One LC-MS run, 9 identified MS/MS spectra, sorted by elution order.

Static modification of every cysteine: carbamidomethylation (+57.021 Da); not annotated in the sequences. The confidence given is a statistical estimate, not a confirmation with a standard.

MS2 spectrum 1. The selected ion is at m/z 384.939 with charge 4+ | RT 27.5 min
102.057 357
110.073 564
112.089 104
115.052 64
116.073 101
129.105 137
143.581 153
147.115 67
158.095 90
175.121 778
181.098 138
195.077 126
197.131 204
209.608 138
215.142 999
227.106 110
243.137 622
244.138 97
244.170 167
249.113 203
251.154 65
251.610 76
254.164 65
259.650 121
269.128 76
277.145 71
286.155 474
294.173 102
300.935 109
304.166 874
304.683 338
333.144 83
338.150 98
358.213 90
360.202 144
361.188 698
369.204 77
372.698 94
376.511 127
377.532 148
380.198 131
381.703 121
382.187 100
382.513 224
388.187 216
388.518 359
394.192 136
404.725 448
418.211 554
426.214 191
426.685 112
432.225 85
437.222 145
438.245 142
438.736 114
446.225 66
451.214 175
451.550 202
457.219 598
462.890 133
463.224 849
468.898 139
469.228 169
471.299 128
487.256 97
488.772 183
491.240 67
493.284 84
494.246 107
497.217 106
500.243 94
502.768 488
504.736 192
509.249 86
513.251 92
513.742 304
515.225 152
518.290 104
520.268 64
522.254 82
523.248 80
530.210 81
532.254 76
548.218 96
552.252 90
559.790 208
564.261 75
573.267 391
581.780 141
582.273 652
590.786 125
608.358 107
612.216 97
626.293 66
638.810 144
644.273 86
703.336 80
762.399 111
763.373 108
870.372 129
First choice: EM(+15.99)HESVAEHLNPK
Match confidence: 0.90
Modified residues: oxidation on M2; Molecular formula: C64H101N19O23S; Matched intensity: 15%; Neutral mass: 1535.727 Da
Matched peaks: {"a1": 102.057, "imm. H": 110.073, "y1-H2O": 129.105, "y1": 147.115, "y2": 244.170, "y5²⁺": 304.683, "y3": 358.213, "y6-H2O²⁺": 360.202, "y6²⁺": 369.204, "y7²⁺": 404.725, "y4": 471.299, "y9-H2O²⁺": 488.772, "y5": 608.358, "b5-H2O": 612.216}

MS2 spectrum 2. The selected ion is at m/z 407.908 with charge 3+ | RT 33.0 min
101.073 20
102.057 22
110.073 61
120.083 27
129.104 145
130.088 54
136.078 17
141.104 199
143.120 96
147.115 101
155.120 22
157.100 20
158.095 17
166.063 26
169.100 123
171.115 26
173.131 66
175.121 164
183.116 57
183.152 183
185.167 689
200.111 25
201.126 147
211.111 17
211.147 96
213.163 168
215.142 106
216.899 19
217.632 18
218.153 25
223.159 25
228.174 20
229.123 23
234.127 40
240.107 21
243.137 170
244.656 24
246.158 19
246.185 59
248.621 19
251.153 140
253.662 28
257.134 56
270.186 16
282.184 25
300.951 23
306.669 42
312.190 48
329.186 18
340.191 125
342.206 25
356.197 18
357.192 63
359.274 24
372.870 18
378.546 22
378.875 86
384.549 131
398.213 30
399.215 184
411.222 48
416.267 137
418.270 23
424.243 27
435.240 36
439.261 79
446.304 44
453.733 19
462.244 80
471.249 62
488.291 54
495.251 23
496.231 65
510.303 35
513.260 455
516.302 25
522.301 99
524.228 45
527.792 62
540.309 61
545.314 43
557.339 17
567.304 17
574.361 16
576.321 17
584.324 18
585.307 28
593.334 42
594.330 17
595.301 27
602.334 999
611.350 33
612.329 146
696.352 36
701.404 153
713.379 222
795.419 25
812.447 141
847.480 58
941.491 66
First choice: LHPSVNQSIVK
Match confidence: 0.90
Modified residues: none; Molecular formula: C54H92N16O16; Matched intensity: 11%; Neutral mass: 1220.702 Da
Matched peaks: {"imm. Q": 101.073, "imm. H": 110.073, "y1-H2O": 129.104, "y1-NH3": 130.088, "y1": 147.115, "y4-NH3²⁺": 215.142, "a2": 223.159, "y2-H2O": 228.174, "y2": 246.185, "b2": 251.153, "y3": 359.274, "b4": 435.240, "y4": 446.304, "b5-H2O": 516.302, "y5-NH3": 557.339, "y5": 574.361}
Likely also present: APLEVTVNSHR/3 at m/z 408.23, with b2 169.100, y1 175.121, b3 282.184, y3 399.215, b5 510.303, y4 513.260, b6 611.350, y5 612.329, y6 713.379, y7 812.447, y8 941.491

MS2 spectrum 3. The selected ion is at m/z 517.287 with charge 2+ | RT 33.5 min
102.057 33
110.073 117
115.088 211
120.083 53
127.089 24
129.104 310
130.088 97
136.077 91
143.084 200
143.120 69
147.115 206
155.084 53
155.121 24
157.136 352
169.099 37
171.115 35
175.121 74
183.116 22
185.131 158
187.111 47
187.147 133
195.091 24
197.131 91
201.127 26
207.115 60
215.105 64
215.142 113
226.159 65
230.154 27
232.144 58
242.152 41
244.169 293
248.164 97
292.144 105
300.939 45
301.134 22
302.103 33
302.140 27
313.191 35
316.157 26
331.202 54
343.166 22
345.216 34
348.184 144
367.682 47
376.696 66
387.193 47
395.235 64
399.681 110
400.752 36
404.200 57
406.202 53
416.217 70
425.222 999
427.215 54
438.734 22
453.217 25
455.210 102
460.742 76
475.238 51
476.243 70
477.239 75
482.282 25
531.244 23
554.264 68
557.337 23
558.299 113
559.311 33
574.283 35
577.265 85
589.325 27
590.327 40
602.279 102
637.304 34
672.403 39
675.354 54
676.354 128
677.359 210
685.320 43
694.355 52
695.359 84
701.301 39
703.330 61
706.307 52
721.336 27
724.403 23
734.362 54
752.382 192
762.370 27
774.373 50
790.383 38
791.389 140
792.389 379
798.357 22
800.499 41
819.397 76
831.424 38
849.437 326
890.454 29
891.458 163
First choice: LAPGHYFTK
Match confidence: 0.90
Modified residues: none; Molecular formula: C50H72N12O12; Matched intensity: 46%; Neutral mass: 1032.559 Da
Matched peaks: {"imm. H": 110.073, "imm. F": 120.083, "y1-H2O": 129.104, "y1-NH3": 130.088, "imm. Y": 136.077, "y1": 147.115, "a2": 157.136, "b2": 185.131, "y2-H2O": 230.154, "y2": 248.164, "internal PGH": 292.144, "y5²⁺": 348.184, "y6²⁺": 376.696, "y3": 395.235, "y7-H2O²⁺": 416.217, "y7²⁺": 425.222, "internal PGHY": 455.210, "y8²⁺": 460.742, "y4": 558.299, "internal PGHYF": 602.279, "y5": 695.359, "internal PGHYFT": 703.330, "y6": 752.382, "y7-H2O": 831.424, "y7": 849.437}
Likely also present: AAVDSLACPK/2 at m/z 516.27, with b2 143.084, b3 242.152, y2 244.169, y3 404.200, y4 475.238, y6 675.354, y7 790.383

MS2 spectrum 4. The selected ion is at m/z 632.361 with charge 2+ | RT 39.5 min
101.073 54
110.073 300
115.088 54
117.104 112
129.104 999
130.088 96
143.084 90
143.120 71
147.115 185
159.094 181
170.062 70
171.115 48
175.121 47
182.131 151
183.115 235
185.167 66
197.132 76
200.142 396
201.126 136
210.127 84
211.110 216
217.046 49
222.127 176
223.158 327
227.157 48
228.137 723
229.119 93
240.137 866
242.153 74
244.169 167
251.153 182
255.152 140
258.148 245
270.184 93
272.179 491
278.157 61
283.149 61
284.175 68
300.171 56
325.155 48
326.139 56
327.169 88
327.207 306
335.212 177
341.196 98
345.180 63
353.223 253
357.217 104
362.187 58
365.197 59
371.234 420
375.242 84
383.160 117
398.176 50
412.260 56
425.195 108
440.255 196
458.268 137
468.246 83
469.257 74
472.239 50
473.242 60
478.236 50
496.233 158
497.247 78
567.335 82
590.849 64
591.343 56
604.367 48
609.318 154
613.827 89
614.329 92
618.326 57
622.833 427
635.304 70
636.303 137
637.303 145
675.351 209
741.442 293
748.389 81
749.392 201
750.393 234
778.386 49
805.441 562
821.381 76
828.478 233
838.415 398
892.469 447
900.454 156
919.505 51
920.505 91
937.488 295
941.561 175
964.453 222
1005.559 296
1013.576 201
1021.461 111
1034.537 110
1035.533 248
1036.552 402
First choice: EKLSPVLAM(+15.99)MK with an M+1 precursor
Match confidence: 0.90
Modified residues: oxidation on M9; Molecular formula: C55H99N13O16S2; Matched intensity: 35%; Neutral mass: 1262.707 Da (M+1 peak)
Matched peaks: {"y1-H2O": 129.104, "y1-NH3": 130.088, "y1": 147.115, "b2-H2O": 240.137, "b2": 258.148, "y2": 278.157, "b3-H2O": 353.223, "b3": 371.234, "y3": 425.195, "b4-H2O": 440.255, "b4": 458.268, "y4": 496.233, "y10²⁺": 567.335, "y5": 609.318, "y7-CH4SO": 741.442, "y7": 805.441, "y8-CH4SO": 828.478, "y8": 892.469, "y9-CH4SO": 941.561, "y9": 1005.559}
Likely also present: VQVVYGGADISR/2 at m/z 632.35, with y1 175.121, b2 228.137, b3 327.207, y3 375.242, y6 618.326, y7 675.351, y8 838.415, y9 937.488, y10 1036.552

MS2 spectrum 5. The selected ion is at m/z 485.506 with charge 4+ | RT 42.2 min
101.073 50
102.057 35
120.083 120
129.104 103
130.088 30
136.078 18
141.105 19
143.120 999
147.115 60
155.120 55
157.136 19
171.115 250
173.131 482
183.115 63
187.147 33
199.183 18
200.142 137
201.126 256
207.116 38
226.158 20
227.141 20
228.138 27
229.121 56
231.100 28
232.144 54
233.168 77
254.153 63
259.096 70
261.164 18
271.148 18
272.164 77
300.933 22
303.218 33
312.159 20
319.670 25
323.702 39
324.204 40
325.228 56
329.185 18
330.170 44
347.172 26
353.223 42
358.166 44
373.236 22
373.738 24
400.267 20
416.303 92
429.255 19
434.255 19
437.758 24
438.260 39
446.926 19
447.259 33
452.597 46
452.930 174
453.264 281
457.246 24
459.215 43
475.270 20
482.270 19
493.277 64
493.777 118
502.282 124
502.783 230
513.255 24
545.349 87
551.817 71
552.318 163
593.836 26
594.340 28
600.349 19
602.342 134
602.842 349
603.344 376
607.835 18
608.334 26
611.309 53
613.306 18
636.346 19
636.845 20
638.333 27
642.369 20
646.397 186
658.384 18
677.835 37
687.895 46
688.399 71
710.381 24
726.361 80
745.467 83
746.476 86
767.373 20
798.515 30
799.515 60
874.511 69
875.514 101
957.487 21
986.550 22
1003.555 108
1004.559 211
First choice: NIFIPGKGDVMEYKDGR
Match confidence: 0.90
Modified residues: none; Molecular formula: C86H135N23O26S; Matched intensity: 8%; Neutral mass: 1937.995 Da
Matched peaks: {"imm. E": 102.057, "imm. F": 120.083, "imm. Y": 136.078, "a2": 200.142, "b2": 228.138, "y2": 232.144, "y5²⁺": 319.670, "y3": 347.172, "y4": 475.270, "y5": 638.333, "b6": 642.369, "y12²⁺": 677.835, "y13²⁺": 726.361, "y6": 767.373}

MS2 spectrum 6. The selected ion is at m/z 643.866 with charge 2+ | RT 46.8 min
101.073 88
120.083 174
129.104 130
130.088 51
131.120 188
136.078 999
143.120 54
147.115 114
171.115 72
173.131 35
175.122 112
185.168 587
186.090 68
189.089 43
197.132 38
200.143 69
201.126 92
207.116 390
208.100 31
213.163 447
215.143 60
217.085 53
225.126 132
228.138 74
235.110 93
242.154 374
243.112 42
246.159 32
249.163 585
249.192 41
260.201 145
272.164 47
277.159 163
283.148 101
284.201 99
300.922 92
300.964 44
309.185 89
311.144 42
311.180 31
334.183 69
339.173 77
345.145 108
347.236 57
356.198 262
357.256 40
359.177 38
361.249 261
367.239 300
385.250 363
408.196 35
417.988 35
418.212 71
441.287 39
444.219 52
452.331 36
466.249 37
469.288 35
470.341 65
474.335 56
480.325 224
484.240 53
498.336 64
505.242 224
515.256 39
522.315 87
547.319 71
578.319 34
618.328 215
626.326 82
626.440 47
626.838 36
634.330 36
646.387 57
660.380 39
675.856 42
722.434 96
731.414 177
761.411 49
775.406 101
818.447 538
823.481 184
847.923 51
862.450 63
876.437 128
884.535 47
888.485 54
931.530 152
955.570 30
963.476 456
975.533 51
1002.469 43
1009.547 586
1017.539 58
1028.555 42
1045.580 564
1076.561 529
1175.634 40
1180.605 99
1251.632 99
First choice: LQNLSLLSGGER
Match confidence: 0.99
Modified residues: none; Molecular formula: C54H95N17O19; Matched intensity: 23%; Neutral mass: 1285.717 Da
Matched peaks: {"imm. Q": 101.073, "y1": 175.122, "b2-NH3": 225.126, "b2": 242.154, "b3-NH3": 339.173, "b3": 356.198, "y4": 418.212, "a4": 441.287, "b4": 469.288, "y5": 505.242, "y11-H2O²⁺": 578.319, "y6": 618.328, "y7": 731.414, "y8": 818.447, "y9": 931.530, "y10-NH3": 1028.555, "y10": 1045.580}
Likely also present: LVISDDVAETVK/2 at m/z 644.86, with y1 147.115, b2 213.163, y3 347.236, y5 547.319, y6 646.387, y7 761.411, y8 876.437, y9 963.476, y10 1076.561, y11 1175.634

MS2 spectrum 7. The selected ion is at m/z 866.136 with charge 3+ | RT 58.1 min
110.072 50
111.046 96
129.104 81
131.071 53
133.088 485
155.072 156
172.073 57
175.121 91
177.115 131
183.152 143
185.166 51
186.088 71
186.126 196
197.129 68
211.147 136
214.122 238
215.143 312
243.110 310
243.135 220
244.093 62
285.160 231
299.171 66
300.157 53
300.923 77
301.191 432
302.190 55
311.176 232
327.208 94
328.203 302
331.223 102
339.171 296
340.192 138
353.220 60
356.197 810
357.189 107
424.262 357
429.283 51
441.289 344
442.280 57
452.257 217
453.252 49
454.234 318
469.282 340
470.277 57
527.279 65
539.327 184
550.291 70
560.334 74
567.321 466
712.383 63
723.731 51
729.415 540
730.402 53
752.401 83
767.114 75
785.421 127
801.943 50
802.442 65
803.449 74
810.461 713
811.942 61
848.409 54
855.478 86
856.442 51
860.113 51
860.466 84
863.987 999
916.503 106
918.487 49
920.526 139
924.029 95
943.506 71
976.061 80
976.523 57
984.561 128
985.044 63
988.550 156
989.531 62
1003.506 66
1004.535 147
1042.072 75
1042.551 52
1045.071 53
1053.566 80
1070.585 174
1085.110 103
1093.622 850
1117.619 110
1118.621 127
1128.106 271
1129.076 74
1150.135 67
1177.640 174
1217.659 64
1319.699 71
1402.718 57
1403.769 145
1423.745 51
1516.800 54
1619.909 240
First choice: EIVDGDQIPQSLKDAVISIEDRR
Match confidence: 0.90
Modified residues: none; Molecular formula: C110H186N32O40; Matched intensity: 20%; Neutral mass: 2595.386 Da
Matched peaks: {"y1": 175.121, "a2": 215.143, "b2": 243.135, "y2": 331.223, "b13²⁺": 712.383, "y20³⁺": 752.401, "y21³⁺": 785.421, "y15-NH3²⁺": 855.478, "prec-NH3³⁺": 860.466, "y15²⁺": 863.987, "y16²⁺": 920.526, "y17-NH3²⁺": 976.061, "y17²⁺": 984.561, "y18²⁺": 1042.072, "y19²⁺": 1070.585, "y20²⁺": 1128.106, "y21²⁺": 1177.640, "b13": 1423.745}

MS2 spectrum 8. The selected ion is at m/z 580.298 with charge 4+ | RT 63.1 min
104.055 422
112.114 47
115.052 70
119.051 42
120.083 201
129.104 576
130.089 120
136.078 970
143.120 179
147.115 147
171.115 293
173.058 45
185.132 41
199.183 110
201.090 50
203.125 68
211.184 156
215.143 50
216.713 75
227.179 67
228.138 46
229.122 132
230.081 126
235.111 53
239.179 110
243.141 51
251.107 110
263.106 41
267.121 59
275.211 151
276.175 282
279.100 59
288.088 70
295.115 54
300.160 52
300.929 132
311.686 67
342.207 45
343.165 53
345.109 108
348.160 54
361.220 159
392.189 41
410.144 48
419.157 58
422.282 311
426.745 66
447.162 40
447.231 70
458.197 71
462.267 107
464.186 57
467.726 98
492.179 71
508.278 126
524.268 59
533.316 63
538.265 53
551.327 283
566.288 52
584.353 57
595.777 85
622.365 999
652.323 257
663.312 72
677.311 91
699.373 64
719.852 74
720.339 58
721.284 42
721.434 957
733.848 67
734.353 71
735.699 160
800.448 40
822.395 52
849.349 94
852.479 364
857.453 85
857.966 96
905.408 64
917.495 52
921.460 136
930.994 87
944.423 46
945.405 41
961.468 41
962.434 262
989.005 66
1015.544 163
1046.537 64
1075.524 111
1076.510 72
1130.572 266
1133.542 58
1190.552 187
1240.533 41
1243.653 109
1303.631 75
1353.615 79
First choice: LGGDDFDNKIIDYMVAEFKK
Match confidence: 0.99
Modified residues: none; Molecular formula: C105H160N24O33S; Matched intensity: 78%; Neutral mass: 2317.163 Da
Matched peaks: {"imm. M": 104.055, "internal GG": 115.052, "imm. F": 120.083, "y1-H2O": 129.104, "y1-NH3": 130.089, "imm. Y": 136.078, "a2": 143.120, "y1": 147.115, "b2": 171.115, "internal GD": 173.058, "internal II-CO": 199.183, "internal AE": 201.090, "internal II": 227.179, "b3": 228.138, "internal ID": 229.122, "internal DN": 230.081, "internal DF-CO": 235.111, "internal DY-CO": 251.107, "internal DF": 263.106, "internal YM-CO": 267.121, "y2": 275.211, "internal FK": 276.175, "internal DY": 279.100, "internal GDD": 288.088, "internal YM": 295.115, "internal VAE": 300.160, "y5²⁺": 311.686, "internal IID": 342.207, "b4": 343.165, "internal GGDD": 345.109, "internal AEF": 348.160, "y6²⁺": 361.220, "internal IDY": 392.189, "internal DYM": 410.144, "y3": 422.282, "y7²⁺": 426.745, "internal VAEF": 447.231, "b5": 458.197, "internal DFDN": 492.179, "y8²⁺": 508.278, "y4-H2O": 533.316, "b10²⁺": 538.265, "y4": 551.327, "y5": 622.365, "b12²⁺": 652.323, "y6": 721.434, "b13²⁺": 733.848, "b13²⁺ M+1": 734.353, "y19³⁺": 735.699, "y7": 852.479, "y14²⁺": 857.453, "y15²⁺": 930.994, "b9-H2O": 944.423, "b9-NH3": 945.405, "b9": 962.434, "y8": 1015.544, "b10": 1075.524, "y9": 1130.572, "y10": 1243.653, "b12": 1303.631}

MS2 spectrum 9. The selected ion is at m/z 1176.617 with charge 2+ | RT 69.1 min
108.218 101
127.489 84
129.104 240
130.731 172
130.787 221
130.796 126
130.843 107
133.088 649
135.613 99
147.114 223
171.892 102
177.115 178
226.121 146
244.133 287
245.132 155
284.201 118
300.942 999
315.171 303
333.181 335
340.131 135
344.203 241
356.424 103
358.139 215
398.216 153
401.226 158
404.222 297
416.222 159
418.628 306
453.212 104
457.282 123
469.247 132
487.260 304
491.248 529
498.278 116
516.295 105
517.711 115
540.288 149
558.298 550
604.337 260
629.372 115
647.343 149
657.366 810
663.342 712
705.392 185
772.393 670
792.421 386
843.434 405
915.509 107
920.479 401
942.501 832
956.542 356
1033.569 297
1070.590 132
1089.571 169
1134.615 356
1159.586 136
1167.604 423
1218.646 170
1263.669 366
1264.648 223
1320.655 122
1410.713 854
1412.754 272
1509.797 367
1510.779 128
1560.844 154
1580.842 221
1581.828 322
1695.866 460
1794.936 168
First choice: KDATAAVDAVFETIQSTLSAGEK
Match confidence: 0.99
Modified residues: none; Molecular formula: C101H166N26O38; Matched intensity: 54%; Neutral mass: 2351.219 Da
Matched peaks: {"y1-H2O": 129.104, "y1": 147.114, "b2-H2O": 226.121, "b2": 244.133, "b3": 315.171, "y3": 333.181, "y4": 404.222, "b4": 416.222, "b5-H2O": 469.247, "b5": 487.260, "y5": 491.248, "b6-H2O": 540.288, "b6": 558.298, "y6": 604.337, "a7": 629.372, "b7": 657.366, "y7": 705.392, "b8": 772.393, "y8": 792.421, "b9": 843.434, "y9": 920.479, "b10": 942.501, "y10": 1033.569, "b11": 1089.571, "y11": 1134.615, "prec-H2O²⁺": 1167.604, "y12": 1263.669, "y14": 1509.797, "y15": 1580.842, "y16": 1695.866, "y17": 1794.936}

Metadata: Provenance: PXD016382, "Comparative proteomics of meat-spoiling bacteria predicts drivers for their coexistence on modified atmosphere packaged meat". The peptides result from digestion with trypsin. The measurements used Q Exactive HF-X as the mass spectrometer and HCD for fragmentation.